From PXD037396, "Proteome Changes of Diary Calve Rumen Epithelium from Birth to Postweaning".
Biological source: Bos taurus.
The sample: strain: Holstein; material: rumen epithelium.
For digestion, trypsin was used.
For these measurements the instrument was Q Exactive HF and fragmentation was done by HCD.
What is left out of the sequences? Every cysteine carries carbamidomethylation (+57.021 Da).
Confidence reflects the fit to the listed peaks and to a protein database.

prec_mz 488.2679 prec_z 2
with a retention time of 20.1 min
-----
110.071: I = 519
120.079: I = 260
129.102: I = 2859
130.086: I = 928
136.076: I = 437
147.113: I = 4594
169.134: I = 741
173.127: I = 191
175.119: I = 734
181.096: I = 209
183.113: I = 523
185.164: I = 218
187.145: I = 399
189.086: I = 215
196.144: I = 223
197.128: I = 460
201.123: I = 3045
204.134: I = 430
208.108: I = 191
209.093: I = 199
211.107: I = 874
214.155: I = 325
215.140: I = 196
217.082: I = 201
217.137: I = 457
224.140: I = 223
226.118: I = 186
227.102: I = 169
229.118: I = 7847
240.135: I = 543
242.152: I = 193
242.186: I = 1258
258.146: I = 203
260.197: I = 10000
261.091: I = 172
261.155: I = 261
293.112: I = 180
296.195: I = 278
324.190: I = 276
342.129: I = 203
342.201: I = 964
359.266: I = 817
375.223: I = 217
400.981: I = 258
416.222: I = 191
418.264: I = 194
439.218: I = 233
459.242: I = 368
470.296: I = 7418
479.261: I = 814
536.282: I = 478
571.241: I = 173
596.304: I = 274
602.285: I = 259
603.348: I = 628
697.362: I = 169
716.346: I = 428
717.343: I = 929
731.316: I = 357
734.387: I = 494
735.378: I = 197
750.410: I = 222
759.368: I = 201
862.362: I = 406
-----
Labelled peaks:
- y1, 147.113
- y2, 204.134
- y4, 418.264
- y6, 603.348
- y7, 734.387
- b2, 242.152
- y1-H2O, 129.102
- y1-NH3, 130.086
- y4-NH3²⁺, 201.123
- b2-H2O, 224.140
- a2, 214.155
- precursor-H2O²⁺, 479.261
Peptide call: QLMGQTLGK, probability 0.95
Mods: none
Mass error: -0.7 ppm
Backbone bonds with an ion: 5 of 8
Source protein: MYB binding protein 1a (MYBBP1A, E1BKX3)
Position in protein: 1067-1075
Protein's organism: Bos taurus
Neutral mass: 974.521 Da
Stretches of unproven order: Q1-L2, G4-Q5, T6-L7